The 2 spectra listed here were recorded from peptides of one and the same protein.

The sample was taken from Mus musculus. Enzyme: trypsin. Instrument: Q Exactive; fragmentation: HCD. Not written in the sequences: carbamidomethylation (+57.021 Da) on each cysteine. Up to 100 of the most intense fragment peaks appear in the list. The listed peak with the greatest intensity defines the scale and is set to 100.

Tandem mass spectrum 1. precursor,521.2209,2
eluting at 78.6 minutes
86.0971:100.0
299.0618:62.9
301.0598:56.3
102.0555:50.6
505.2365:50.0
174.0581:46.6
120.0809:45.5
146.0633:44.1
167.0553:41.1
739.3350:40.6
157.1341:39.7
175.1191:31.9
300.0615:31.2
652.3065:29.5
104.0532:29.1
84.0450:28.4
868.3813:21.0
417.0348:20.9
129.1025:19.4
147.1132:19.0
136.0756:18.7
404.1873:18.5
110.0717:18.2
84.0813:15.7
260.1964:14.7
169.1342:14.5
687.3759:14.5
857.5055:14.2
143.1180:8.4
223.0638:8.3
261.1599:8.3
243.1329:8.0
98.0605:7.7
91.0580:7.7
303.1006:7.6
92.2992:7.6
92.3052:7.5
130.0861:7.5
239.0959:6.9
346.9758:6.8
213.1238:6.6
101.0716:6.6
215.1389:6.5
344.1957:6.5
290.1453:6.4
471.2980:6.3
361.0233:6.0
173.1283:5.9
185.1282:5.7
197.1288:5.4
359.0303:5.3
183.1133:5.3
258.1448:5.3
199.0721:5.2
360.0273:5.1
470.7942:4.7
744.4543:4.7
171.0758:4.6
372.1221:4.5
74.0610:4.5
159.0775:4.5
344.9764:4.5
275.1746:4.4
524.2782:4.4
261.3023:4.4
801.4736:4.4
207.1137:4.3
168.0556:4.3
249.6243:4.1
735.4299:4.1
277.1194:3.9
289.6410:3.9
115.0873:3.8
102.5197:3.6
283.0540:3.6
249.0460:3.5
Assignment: [Acetyl]-MESFTNDR (confidence 99%)
Fragment annotation: 175.1191 (y1), 290.1453 (y2), 404.1873 (y3), 505.2365 (y4), 652.3065 (y5), 739.3350 (y6), 868.3813 (y7), 174.0581 (b1), 303.1006 (b2), 372.1221 (b3-H2O), 146.0633 (a1), 74.0610 (imm T), 84.0450 (imm E-H2O), 102.0555 (imm E), 104.0532 (imm M), 120.0809 (imm F)

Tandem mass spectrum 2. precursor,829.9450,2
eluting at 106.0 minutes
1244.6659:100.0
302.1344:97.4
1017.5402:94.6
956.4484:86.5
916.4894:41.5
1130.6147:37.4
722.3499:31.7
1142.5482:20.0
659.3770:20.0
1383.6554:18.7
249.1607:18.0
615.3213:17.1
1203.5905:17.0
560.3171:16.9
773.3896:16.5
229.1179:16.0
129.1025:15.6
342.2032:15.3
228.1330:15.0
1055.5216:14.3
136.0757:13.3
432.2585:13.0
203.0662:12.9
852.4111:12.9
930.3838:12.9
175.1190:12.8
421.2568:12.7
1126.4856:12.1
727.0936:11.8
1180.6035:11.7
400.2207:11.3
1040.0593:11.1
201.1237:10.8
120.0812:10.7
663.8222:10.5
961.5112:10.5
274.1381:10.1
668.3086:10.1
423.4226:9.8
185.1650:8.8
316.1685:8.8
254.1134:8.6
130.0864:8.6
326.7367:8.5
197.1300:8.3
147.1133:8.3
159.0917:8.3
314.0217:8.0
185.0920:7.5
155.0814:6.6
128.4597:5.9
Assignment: SDVINLTEQVQWVK (confidence 99%)
Fragment annotation: 147.1133 (y1), 432.2585 (y3), 560.3171 (y4), 659.3770 (y5), 916.4894 (y7), 1017.5402 (y8), 1130.6147 (y9), 1244.6659 (y10), 203.0662 (b2), 302.1344 (b3), 129.1025 (y1-H2O), 130.0864 (y1-NH3), 274.1381 (a3), 228.1330 (int(IN)), 159.0917 (imm W)
Probable co-eluting peptide: LYGPSSVSFADDFVR [z=2] - 175.1190 (y1), 421.2568 (y3), 722.3499 (y6), 956.4484 (y8), 1055.5216 (y9), 1142.5482 (y10), 1383.6554 (y13)

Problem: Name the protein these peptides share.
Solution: Leucyl-cystinyl aminopeptidase (Lnpep, Q8C129).

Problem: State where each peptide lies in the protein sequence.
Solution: MESFTNDR (1-8), SDVINLTEQVQWVK (678-691).

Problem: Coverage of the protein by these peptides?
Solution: 2%, that is 22 of 1025 residues.